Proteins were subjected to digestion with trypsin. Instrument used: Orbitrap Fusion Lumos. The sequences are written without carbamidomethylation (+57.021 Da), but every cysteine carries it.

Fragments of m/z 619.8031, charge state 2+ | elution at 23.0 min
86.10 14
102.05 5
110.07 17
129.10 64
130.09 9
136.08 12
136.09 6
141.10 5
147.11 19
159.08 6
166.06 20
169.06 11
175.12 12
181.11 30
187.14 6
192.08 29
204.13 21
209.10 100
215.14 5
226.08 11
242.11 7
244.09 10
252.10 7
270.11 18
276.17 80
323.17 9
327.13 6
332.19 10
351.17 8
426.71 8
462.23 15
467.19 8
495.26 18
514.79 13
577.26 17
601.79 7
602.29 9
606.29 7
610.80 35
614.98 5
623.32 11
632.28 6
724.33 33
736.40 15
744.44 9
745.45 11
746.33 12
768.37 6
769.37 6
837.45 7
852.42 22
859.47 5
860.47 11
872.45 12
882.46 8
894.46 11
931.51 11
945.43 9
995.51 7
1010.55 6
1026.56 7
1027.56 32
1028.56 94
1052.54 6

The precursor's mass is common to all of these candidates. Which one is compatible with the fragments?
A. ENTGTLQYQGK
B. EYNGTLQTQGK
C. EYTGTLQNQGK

A. Matched b and y ions per candidate: 10 for A, 3 for B and 3 for C.

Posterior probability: 99%
Peak labels: [(86.10, "immonium L/I"), (102.05, "a1"), (129.10, "y1-18"), (130.09, "y1-17"), (136.08, "immonium Y"), (147.11, "y1"), (204.13, "y2"), (226.08, "b2-18"), (244.09, "b2"), (327.13, "b3-18"), (332.19, "y3"), (495.26, "y4"), (606.29, "y5-17"), (610.80, "prec-18(2+)"), (623.32, "y5"), (736.40, "y6"), (837.45, "y7"), (894.46, "y8"), (995.51, "y9")]